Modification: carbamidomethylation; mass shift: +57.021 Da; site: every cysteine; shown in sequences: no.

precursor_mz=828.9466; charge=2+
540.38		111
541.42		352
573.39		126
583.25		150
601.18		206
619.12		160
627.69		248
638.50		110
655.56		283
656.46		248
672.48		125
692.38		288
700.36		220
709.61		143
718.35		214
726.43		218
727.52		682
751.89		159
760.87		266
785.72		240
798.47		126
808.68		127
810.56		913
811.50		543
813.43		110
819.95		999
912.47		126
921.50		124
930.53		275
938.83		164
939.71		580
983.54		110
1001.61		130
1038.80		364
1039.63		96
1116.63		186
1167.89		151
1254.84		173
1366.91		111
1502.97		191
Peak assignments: y4 = 541.42; y5 = 656.46; y6 = 727.52; y8 = 939.71; y9 = 1038.80; y10 = 1167.89; y11 = 1254.84; y14(2+) = 785.72; b7 = 718.35; b9 = 930.53; b10 = 1001.61; b11 = 1116.63; b14 = 1502.97; y5-H2O = 638.50; y6-H2O = 709.61; y7-H2O = 808.68; b7-H2O = 700.36; b8-H2O = 813.43; b9-H2O = 912.47; b10-H2O = 983.54; y11-H2O(2+) or b6 = 619.12; y12-NH3 or b13 = 1366.91; p-H2O(2+) = 819.95; y9 13C = 1039.63
Putative IDs:
- SGEESEVLVADK[Label:13C(6)15N(2)]NK[Label:13C(6)15N(2)]K[Label:13C(6)15N(2)]: 99%
Formula: C50[13C]18H117N13[15N]6O27 | Theoretical neutral mass: 1655.8792 Da | Error: -0.3 ppm | Bonds covered: 9 of 14 | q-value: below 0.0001 | Protein match: Uncharacterized protein (NWMN_0364, A0A0H3K685) | Observed mass: 1655.879 Da | Residues the ladder does not order: G2-E4, L8-V9, K12-K14

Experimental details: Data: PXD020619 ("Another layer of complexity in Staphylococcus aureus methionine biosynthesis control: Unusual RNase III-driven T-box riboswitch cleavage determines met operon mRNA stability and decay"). Taxon: Staphylococcus aureus subsp. aureus str. Newman. Conditions of this sample: strain: Newman; material: cells; medium: chemically defined medium without methionine; treatment: methionine addition after methionine deprivation; dose: 10 mM methionine. Proteolysis was carried out with trypsin. The fragment scans are low resolution (about ±0.5 m/z).